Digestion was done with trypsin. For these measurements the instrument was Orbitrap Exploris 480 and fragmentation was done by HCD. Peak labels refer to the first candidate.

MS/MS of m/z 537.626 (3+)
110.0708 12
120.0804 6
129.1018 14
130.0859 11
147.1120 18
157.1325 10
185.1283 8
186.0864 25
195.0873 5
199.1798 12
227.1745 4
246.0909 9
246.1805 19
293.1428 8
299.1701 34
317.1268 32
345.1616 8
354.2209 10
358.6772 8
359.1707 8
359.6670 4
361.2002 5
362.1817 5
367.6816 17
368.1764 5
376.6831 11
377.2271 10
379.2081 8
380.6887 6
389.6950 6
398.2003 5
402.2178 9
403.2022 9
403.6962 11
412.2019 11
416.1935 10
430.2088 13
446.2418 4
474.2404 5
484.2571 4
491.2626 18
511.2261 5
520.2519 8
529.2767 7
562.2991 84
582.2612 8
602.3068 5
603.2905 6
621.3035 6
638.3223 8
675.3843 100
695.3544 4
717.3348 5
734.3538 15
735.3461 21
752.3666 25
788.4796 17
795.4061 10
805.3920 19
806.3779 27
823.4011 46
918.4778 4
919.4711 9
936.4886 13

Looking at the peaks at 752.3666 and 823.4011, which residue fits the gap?
Taking the difference yields 71.0345, in agreement with alanine (A), residue mass 71.0371.

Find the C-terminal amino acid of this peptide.
Lysine [K].

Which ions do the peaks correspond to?
110.07 H immonium; 129.10 y1-H2O+; 130.09 y1-NH3+; 147.11 y1+; 157.13 AL-CO internal; 185.13 AL internal; 186.09 NA internal; 195.09 HG internal; 199.18 LI-CO internal; 227.17 LI internal; 246.09 NM internal; 246.18 y2+; 299.17 NAL internal; 317.13 ANM internal; 361.20 b3-H2O+; 362.18 b3-NH3+; 367.68 b7-H2O++; 368.18 b7-NH3++; 376.68 b7++; 379.21 b3+; 403.20 b8-H2O++; 403.70 b8-NH3++; 412.20 b8++; 416.19 ANMV internal; 430.21 IANM internal; 474.24 y4-NH3+; 491.26 y4+; 520.25 b5-NH3+; 562.30 y5+; 621.30 b6-NH3+; 638.32 b6+; 675.38 y6+; 734.35 b7-H2O+; 735.35 b7-NH3+; 752.37 b7+; 795.41 a8+; 805.39 b8-H2O+; 806.38 b8-NH3+; 823.40 b8+; 918.48 b9-H2O+; 936.49 b9+

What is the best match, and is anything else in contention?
{"QLHGTTNALIANMVK": "very strong, 99%"}

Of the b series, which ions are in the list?
b3, b6, b7, b8 and b9.

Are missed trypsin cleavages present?
Zero missed sites.

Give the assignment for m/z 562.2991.
m/z 562.2991 is identified as y5+, representing the last 5 residues (ANMVK), charge 1+.

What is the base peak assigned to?
The signal at m/z 675.3843 corresponds to y6+, namely the last 6 residues (IANMVK), charge 1+.